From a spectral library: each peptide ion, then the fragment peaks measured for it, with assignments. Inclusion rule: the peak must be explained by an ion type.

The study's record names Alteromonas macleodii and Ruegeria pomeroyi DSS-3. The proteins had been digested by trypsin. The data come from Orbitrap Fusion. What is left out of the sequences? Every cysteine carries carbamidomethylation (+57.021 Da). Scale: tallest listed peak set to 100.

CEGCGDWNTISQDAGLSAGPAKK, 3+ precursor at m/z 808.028
159.091	20	imm(W)
198.087	9	internal NT-H2O
216.098	14	internal NT
244.092	9	internal QD
262.085	67	a2
272.069	8	b2-H2O
275.207	10	y2
290.080	53	b2
297.191	13	internal PAK
301.127	14	internal WN
329.092	9	b3-H2O
331.124	17	internal SQD
347.101	32	b3
354.213	10	internal GPAK
404.124	12	internal EGCG
443.298	20	y4
450.270	10	y10^2
500.319	36	y5
507.131	8	b4
517.206	11	internal DWNT
571.355	17	y6
615.326	19	y13^2
658.388	47	y7
661.171	9	b6-H2O
679.179	18	b6
779.416	8	y16^2
828.491	47	y9
865.265	9	b7
899.531	43	y10
958.479	14	y19^2
979.306	8	b8
1014.556	44	y11
1062.340	18	b9-H2O
1063.330	12	b9-NH3
1067.005	24	y21^2
1080.355	8	b9
1125.591	9	y12-NH3
1142.622	18	y12
1212.631	8	y13-NH3
1229.648	100	y13
1342.718	20	y14
1443.776	9	y15
1444.779	10	y15 13C
Match confidence: 0.99